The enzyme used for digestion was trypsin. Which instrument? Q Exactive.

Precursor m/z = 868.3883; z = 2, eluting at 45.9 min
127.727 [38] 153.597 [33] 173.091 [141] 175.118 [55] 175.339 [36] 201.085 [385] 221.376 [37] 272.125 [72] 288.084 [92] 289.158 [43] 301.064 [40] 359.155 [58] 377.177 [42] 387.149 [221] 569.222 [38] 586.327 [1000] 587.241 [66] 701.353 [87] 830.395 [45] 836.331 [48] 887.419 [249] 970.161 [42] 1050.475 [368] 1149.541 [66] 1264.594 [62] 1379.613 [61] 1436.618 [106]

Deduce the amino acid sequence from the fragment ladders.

The 2+ precursor at m/z 868.3883 corresponds to a neutral mass of 1734.762 Da.

y ladder as read from the C-terminus, with water plus a proton (19.018) as the base:
y1 175.118: +156.100 = R
y2 289.158: +114.040 = N
y? 586.327: +297.169 = an unread stretch
y? 701.353: +115.026 = D
y? 830.395: +129.042 = E
y? 887.419: +57.024 = G
y? 1050.475: +163.056 = Y
y? 1149.541: +99.066 = V
y? 1379.613: +230.072 = maybe D + D, or E + T; order not shown
y? 1436.618: +57.005 = G
Delta (MH+ - last y): 299.15 = maybe L/I + W; order not shown

From these steps alone: {299.15}G{230.072}VYGED{297.169}NR.

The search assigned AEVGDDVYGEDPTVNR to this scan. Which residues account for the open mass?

299.15 Da is AEV, whose residues add up to 299.148.
230.072 Da is DD, whose residues add up to 230.054.
297.169 Da is PTV, whose residues add up to 297.169.
Calculated mass 1734.770 Da; observed 1734.762 Da.

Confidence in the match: 99%
Peaks accounted for: 175.118 -> y1 +R | 289.158 -> y2 +N | 586.327 -> y5 +PTV | 701.353 -> y6 +D | 830.395 -> y7 +E | 887.419 -> y8 +G | 1050.475 -> y9 +Y | 1149.541 -> y10 +V | 1264.594 -> y11 +D | 1379.613 -> y12 +D | 1436.618 -> y13 +G | 201.085 -> b2 +AE | 569.222 -> b6-H2O | 173.091 -> a2 | 272.125 -> internal VGD | 387.149 -> internal VGDD